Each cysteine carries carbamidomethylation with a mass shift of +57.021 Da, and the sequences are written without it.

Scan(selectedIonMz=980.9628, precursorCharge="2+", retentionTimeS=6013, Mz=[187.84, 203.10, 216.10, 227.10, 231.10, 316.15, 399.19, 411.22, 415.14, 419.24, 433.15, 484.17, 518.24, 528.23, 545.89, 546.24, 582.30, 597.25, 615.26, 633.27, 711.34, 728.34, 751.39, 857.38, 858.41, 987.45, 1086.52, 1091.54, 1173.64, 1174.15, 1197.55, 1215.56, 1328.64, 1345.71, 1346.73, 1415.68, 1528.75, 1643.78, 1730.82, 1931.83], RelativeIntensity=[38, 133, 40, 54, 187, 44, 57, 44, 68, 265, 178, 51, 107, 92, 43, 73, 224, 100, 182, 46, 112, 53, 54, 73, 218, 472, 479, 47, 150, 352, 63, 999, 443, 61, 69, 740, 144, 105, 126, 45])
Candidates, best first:
1. TESDLSIEVEFEYPFR	very strong
PTMs: none
Theoretical neutral mass: 1959.9102 Da
From protein: Synaptophysin (SYP, P08247)
Measured neutral mass: 1959.911 Da
Order not fixed by the main ion series: T1-E2, P14-R16
Fragment assignments: 203.10 a2 | 231.10 b2 | 316.15 int SDL | 415.14 b4-H2O | 419.24 y3 | 433.15 b4 | 518.24 a5 | 528.23 b5-H2O | 546.24 b5 | 582.30 y4 | 615.26 b6-H2O | 633.27 b6 | 711.34 y5 | 728.34 b7-H2O | 857.38 b8-H2O | 858.41 y6 | 987.45 y7 | 1086.52 y8 | 1197.55 y9-H2O | 1215.56 y9 | 1328.64 y10 | 1415.68 y11 | 1528.75 y12 | 1643.78 y13 | 1730.82 y14

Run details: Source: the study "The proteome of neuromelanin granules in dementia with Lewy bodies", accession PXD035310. In terms of species, the sample is from Homo sapiens. Protease for the digest: trypsin. Spectra were recorded on Orbitrap Fusion Lumos using HCD fragmentation.